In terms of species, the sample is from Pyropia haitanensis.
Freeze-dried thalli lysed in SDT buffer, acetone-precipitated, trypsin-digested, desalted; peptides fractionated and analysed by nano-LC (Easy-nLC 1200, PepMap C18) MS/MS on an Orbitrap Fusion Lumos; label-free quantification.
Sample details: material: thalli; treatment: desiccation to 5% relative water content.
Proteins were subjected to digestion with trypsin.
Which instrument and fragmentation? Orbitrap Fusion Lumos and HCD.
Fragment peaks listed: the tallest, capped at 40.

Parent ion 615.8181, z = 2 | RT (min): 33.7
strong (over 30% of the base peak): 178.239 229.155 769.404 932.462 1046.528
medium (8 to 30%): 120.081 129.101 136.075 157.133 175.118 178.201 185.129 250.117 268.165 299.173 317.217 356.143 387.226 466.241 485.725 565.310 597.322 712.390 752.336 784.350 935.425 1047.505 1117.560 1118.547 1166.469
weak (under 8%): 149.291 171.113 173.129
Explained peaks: 120.081 [imm(F)] | 136.075 [imm(Y)] | 157.133 [a2] | 175.118 [y1] | 185.129 [b2] | 299.173 [b3] | 466.241 [y3] | 565.310 [y4] | 712.390 [y5] | 769.404 [y6] | 932.462 [y7] | 1117.560 [y9]
Matches:
#1 LANYGFVQYR | 0.99
Mods: none | Elemental formula: C58H83N15O15 | Calculated monoisotopic mass: 1229.6193 Da | Intensity explained: 46% | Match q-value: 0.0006 | Precursor neutral mass: 1229.622 Da | Order not fixed by the main ion series: Q8-Y9